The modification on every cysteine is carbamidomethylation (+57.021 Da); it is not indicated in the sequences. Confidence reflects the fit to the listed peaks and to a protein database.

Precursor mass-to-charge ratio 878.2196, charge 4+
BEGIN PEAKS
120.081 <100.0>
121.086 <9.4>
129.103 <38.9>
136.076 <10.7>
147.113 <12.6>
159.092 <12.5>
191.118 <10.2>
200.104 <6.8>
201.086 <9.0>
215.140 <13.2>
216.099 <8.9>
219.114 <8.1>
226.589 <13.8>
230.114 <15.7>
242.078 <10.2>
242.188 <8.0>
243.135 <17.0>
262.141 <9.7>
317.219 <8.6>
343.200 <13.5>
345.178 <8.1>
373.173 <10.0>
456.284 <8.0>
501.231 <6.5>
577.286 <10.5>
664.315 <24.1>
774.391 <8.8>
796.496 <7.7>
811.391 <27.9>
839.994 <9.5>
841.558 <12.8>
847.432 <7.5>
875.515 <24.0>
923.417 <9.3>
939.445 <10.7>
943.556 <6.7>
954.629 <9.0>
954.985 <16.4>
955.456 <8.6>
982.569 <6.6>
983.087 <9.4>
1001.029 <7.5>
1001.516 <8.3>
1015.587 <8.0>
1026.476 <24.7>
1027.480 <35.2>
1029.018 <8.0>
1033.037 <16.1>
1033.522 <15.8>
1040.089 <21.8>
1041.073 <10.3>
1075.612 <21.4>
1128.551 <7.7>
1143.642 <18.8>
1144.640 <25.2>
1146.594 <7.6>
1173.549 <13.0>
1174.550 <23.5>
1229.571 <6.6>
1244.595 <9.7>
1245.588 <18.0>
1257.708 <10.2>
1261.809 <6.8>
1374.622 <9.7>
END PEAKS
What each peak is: 120.081 is imm. F | 121.086 is imm. F M+1 | 129.103 is y1-H2O+ | 147.113 is y1+ | 242.078 is b3-H2O+ | 317.219 is y3+ | 343.200 is internal LQT | 345.178 is a4+ | 373.173 is b4+ | 501.231 is b5+ | 839.994 is y17++ | 841.558 is y9+ | 875.515 is y18++ | 954.629 is y10+ | 982.569 is y20++ | 1040.089 is y21++ | 1075.612 is y22++ | 1261.809 is y13+
Proposed peptide: DSGLQTGDPAGFTLADTLACGTVGHIIGVGVVLGLK
Estimated confidence: 90%
Mods: only the fixed ones; Bond coverage: 12 of 35; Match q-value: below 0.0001
Likely co-fragmented peptide: LKLELAQFAELEAFSQFSSDLDK/3 at m/z 877.13, with 242.188 is b2+ | 262.141 is y2+ | 577.286 is y5+ | 664.315 is y6+ | 796.496 is b7+ | 811.391 is y7+ | 939.445 is y8+ | 1026.476 is y9+ | 1143.642 is b10+ | 1173.549 is y10+

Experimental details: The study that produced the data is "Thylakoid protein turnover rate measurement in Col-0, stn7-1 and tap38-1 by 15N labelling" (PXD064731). The material is from Arabidopsis thaliana. The sample: strain: Col-0; genotype: wild type; treatment: 15N metabolic labelling. The peptides come from proteins digested with trypsin. Instrument and fragmentation method: Orbitrap Exploris 240, HCD.